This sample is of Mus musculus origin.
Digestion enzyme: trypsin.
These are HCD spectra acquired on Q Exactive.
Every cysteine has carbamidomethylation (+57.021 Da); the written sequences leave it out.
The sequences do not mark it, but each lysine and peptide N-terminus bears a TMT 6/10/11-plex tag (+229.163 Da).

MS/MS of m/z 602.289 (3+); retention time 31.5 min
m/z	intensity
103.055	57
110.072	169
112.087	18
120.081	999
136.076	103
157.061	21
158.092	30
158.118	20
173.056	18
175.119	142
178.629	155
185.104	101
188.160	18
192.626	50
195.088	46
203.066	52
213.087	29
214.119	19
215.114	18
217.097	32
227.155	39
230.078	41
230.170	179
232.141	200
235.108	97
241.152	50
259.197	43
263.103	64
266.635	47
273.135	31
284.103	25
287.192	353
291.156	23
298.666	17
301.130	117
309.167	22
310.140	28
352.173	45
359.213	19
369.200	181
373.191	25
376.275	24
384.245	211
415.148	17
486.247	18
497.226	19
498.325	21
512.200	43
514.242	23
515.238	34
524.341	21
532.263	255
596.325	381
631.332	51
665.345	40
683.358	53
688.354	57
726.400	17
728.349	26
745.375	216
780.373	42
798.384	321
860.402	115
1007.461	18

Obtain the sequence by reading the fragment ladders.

The precursor at m/z 602.289 with charge 3+ has a neutral mass of 1803.845 Da.

The y ions, taken from the C-terminus, build up from water plus a proton (19.018):
y1 175.119: +156.101 = R
y2 232.141: +57.022 = G
y3 369.200: +137.059 = H
y4 532.263: +163.063 = Y
y5 631.332: +99.069 = V
y6 688.354: +57.022 = G
y7 745.375: +57.021 = G
y8 860.402: +115.027 = D
MH+ minus the last y ion: 944.45 = a gap that this step does not resolve

b ions: N-terminus first, starting mass one proton (1.007):
b1 287.192: +286.185 = G with the terminal +229.16
b2 384.245: +97.053 = P
b4 596.325: +212.080 = a gap that could be D + P
b5 683.358: +87.033 = S
b6 798.384: +115.026 = D

Joining the ladders at b 798.384 and y 860.402: 147.07 = F

Result: GP(212.080 Da)SDFDGGVYHGR, incomplete where a mass is shown.

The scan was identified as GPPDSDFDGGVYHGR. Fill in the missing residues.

PD accounts for the 212.080 gap (calc. 212.080).
Total: 1803.838 Da calculated, 1803.845 Da from the precursor.

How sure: confident
Explained peaks:
110.072  imm. H
112.087  imm. R-NH3
120.081  imm. F
136.076  imm. Y
158.092  y1-NH3
173.056  int DG
175.119  y1
185.104  y3++
195.088  int HG
203.066  int DS
213.087  int PD
214.119  int GGV
215.114  y2-NH3
230.078  int DGG
230.170  cleaved tag
232.141  y2
235.108  int DF-CO
259.197  a1
263.103  int DF
266.635  y4++
273.135  int YH-CO
287.192  b1
301.130  int YH
310.140  int PPD
352.173  y3-NH3
369.200  y3
373.191  y7++
384.245  b2
415.148  int PDSD
512.200  int PPDSD
515.238  y4-NH3
532.263  y4
596.325  b4
631.332  y5
665.345  b5-H2O
683.358  b5
688.354  y6
728.349  y7-NH3
745.375  y7
780.373  b6-H2O
798.384  b6
860.402  y8